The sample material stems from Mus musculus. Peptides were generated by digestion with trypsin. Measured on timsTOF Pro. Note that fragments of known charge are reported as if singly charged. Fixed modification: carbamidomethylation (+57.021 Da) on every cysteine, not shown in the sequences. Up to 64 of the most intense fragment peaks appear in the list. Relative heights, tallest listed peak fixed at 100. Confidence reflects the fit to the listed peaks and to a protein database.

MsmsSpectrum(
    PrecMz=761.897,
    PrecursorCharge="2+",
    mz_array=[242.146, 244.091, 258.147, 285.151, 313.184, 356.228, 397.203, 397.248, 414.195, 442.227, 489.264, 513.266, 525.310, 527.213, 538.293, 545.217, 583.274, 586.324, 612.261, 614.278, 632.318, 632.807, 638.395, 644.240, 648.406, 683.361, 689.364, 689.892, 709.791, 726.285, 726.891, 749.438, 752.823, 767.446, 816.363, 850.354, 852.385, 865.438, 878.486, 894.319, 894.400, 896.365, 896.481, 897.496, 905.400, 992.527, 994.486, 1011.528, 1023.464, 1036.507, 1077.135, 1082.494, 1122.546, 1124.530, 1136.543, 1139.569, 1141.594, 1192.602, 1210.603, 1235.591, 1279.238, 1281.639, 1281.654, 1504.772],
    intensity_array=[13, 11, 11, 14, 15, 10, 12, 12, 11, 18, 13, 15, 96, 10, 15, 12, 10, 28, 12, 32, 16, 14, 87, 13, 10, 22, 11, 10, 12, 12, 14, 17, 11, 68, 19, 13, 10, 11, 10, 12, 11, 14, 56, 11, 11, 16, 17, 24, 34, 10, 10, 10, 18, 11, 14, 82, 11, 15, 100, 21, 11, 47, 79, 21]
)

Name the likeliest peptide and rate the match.
AAVAAENEEIGAHIK
Posterior probability: 0.99

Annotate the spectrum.
1210.603 y11, 525.310 y5, 638.395 y6, 1139.569 y10, 767.446 y7, 896.481 y8, 1281.639 y12, 1122.546 y10-17, 749.438 y7-18, 632.318 y12-18^2, 992.527 y9-18, 1192.602 y11-18, 313.184 b4, 513.266 b6, 632.807 y12-17^2, 242.146 b3, 397.248 y3, 244.091 internal EN, 878.486 y8-18